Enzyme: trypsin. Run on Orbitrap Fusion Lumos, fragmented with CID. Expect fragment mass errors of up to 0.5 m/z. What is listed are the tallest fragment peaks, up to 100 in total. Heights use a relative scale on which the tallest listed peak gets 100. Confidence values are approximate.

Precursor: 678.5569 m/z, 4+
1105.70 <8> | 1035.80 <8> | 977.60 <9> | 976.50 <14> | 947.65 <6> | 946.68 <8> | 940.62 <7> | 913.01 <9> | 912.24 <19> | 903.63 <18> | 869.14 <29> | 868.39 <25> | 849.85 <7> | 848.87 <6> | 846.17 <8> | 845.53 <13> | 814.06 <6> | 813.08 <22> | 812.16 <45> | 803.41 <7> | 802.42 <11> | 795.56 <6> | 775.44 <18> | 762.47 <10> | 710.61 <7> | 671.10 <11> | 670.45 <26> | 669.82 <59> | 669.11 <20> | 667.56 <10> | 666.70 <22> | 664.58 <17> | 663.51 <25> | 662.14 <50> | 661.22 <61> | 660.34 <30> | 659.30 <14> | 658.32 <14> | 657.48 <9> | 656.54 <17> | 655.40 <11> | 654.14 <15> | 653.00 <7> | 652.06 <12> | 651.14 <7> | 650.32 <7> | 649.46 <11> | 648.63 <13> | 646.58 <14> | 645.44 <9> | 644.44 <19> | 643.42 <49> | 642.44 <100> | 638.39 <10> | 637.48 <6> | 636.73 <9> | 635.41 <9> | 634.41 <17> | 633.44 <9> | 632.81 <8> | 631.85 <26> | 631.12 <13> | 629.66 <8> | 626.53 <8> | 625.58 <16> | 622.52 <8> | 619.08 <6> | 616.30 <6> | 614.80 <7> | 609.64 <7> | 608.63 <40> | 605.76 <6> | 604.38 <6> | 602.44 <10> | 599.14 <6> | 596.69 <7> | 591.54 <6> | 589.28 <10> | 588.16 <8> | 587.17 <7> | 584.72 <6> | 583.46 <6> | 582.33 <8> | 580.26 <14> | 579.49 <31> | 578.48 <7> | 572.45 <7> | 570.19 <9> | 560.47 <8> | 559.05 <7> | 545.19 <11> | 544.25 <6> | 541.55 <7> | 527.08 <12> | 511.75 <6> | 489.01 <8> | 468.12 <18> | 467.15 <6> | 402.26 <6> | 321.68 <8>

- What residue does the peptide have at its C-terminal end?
  Residue: cysteine (C).

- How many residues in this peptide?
  Length: 22 residues.

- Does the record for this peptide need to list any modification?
  Yes. Modification entry: carbamidomethylation on C3, carbamidomethylation on C7, carbamidomethylation on C12, carbamidomethylation on C17 and carbamidomethylation on C22.

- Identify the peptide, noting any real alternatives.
  VSC[+57.0215]HTTC[+57.0215]YRPTC[+57.0215]VISSC[+57.0215]PRPLC[+57.0215]
Estimated probability: 0.99

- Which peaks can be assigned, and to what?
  {"y4": 545.19, "y5": 642.44, "y6": 802.42, "y8": 976.50, "b12++": 762.47, "b13++": 812.16, "b14++": 868.39, "b14+++": 579.49, "b15++": 912.24, "b15+++": 608.63, "y5 M+1": 643.42, "y8 M+1": 977.60}

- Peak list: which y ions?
  y4, y5, y6 and y8.

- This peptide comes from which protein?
  Keratin-associated protein 4-9 (KRTAP4-9, Q9BYQ8), residues 183 to 204; the same sequence is also encoded elsewhere (other genes: 1).

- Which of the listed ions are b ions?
  b12, b13, b14 and b15.

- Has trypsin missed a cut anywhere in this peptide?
  Zero missed sites.